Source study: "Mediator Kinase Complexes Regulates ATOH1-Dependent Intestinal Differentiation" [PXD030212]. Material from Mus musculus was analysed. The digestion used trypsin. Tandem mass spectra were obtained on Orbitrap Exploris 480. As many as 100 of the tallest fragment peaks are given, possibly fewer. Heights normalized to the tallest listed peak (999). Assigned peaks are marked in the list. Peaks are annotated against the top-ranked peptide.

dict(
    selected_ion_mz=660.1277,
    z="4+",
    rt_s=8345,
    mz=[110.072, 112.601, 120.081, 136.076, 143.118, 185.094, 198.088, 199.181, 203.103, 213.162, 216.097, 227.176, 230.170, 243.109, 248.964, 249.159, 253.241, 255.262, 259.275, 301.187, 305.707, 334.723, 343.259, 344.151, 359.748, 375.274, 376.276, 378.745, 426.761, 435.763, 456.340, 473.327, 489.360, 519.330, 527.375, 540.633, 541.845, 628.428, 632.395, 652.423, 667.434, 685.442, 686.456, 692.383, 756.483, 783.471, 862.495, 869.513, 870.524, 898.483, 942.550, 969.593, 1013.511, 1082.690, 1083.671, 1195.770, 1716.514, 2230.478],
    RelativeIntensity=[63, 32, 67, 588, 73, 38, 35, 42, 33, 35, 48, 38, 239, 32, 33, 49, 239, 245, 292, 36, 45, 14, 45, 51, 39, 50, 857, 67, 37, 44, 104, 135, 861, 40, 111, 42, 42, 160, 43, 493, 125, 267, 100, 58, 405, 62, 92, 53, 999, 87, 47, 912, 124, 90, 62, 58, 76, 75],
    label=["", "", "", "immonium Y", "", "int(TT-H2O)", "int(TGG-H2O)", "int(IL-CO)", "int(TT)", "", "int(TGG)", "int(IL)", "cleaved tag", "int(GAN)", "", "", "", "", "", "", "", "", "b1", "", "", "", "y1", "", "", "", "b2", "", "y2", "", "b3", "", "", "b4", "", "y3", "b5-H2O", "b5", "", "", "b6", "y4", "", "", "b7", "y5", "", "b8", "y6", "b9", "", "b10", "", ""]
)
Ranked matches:
- [TMT6plex]-ILATGANVILTTGGIDDMYLK[TMT6plex], secure
Molecular formula: C113[13C]8H203N25[15N]2O35S | Cleavages seen: 16 of 20 | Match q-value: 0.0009 | Residues the ladder does not order: T11-I15